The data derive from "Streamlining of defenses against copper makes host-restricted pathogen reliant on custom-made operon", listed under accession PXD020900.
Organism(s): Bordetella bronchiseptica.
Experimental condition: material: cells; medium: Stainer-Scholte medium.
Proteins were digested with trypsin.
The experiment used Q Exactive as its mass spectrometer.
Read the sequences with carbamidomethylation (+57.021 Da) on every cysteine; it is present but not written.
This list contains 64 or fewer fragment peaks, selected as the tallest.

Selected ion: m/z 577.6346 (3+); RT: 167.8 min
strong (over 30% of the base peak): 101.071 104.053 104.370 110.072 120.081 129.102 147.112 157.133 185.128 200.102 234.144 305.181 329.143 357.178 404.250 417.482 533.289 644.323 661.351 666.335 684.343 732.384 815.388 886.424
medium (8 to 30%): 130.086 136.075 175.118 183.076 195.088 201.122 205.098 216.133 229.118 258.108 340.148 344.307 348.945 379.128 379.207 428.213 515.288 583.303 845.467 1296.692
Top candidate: AGIHGFTMALAQEVASK (prob. 0.99)
Mods: none | Error: -0.1 ppm | Explained intensity: 85% | Backbone bonds with an ion: 12 of 16 | Protein: Acetoacetyl-CoA reductase (phbB, A0ABR4RDS3) | Position in protein: 157-173 | Species: Bordetella bronchiseptica | Neutral mass: 1729.882 Da | Order not fixed by the main ion series: A1-H4, G5-F6
Fragment matches: y1 = 147.112, y2 = 234.144, y3 = 305.181, y4 = 404.250, y5 = 533.289, y6 = 661.351, y7 = 732.384, y8 = 845.467, b4 = 379.207, b6 = 583.303, b7 = 684.343, b8 = 815.388, b9 = 886.424, y1-H2O = 129.102, y1-NH3 = 130.086, y2-H2O = 216.133, y5-H2O = 515.288, y6-NH3 = 644.323, b7-H2O = 666.335, a2 = 101.071, internal AL-CO = 157.133, internal AL = 185.128, internal HG = 195.088, internal AQ = 200.102, internal EV-CO = 201.122, internal GF = 205.098, internal EV = 229.118, internal QE = 258.108, internal AQE = 329.143, internal AQEV = 428.213, imm. M = 104.053, imm. H = 110.072, imm. F = 120.081